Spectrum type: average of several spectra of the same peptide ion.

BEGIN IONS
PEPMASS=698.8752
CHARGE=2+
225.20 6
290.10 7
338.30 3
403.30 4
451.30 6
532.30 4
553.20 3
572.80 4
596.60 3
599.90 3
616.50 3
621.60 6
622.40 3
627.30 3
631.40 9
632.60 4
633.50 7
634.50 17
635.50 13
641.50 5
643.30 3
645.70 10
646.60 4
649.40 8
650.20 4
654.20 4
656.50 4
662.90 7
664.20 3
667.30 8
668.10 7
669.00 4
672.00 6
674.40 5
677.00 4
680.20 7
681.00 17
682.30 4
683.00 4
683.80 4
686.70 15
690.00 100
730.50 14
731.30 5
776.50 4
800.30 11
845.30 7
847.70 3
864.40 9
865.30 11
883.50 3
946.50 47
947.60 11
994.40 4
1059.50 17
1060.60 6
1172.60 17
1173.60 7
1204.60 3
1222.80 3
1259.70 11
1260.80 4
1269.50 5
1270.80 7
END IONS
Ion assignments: 290.10 y_2 +DR, 403.30 y_3 +I, 532.30 y_4 +E, 631.40 y_5 +V, 730.50 y_6 +V, 845.30 y_7 +D, 946.50 y_8 +T, 1059.50 y_9 +I, 1172.60 y_10 +L, 1259.70 y_11 +S, 225.20 b_2 +HS, 338.30 b_3 +L, 451.30 b_4 +I, 667.30 b_6 +TD, 865.30 b_8 +VV, 994.40 b_9 +E, 649.40 b_6-H2O, 1204.60 b_11-H2O, 690.00 precursor-H2O^2, 632.60 y_5 M+1, 947.60 y_8 M+1, 1060.60 y_9 M+1, 1173.60 y_10 M+1, 1260.80 y_11 M+1
Match: HSLITDVVEIDR - very strong
Calculated monoisotopic mass: 1395.7358 Da
Source protein: PDZ domain-containing protein C23G3.12c (SPAC23G3.12c, Q9P7S1)
Location: 462-473
Protein's organism: Schizosaccharomyces pombe
Residues whose order the peaks leave open: D11-R12

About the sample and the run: The origin of the sample is Schizosaccharomyces pombe. Fragmented by CID. MS2 resolution: low (0.5 m/z tolerance).